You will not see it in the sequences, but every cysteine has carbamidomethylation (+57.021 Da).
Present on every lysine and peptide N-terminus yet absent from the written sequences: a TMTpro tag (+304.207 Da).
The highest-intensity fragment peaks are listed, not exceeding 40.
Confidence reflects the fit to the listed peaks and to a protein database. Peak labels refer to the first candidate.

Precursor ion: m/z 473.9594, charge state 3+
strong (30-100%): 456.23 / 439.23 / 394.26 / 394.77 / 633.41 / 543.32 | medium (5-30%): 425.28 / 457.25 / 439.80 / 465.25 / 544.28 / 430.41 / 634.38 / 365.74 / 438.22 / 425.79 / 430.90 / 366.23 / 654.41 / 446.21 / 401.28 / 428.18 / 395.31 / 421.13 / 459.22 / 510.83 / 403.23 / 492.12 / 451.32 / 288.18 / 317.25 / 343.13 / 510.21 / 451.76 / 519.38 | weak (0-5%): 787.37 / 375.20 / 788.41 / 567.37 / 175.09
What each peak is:
y1: 175.09
y2: 288.18
b4(2+): 365.74
y7(2+): 394.26
y3: 401.28
b5-H2O(2+): 430.41
b5(2+): 439.23
y8(2+): 451.32
b7(2+): 510.21
b2: 519.38
y5: 543.32
b3: 633.41
y7: 787.37
Call: TLNPFAALLR
How sure: secure
Other possibilities: none
Mods: only the fixed ones
Molecular formula: C60[13C]7H111N15[15N]2O16
Calculated monoisotopic mass: 1418.8570 Da
Precursor mass error: -0.5 ppm
Share of listed intensity explained: 34%
From protein: Exoenzymes regulatory protein AepA in lipid-linked oligosaccharide synthesis cluster (KY5_1166c, A0A291Q3Y6)
Protein's organism: Streptomyces formicae
Observed mass: 1418.856 Da

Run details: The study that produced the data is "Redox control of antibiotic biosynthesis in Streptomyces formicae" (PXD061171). The biological source of the sample is Streptomyces formicae. Recorded for this sample: material: whole-cell biomass; medium: SFM agar; time: 5 days growth. Protein digestion was performed with trypsin. Instrument: Orbitrap Eclipse (fragmentation by CID). Fragment m/z values are accurate only to about 0.5.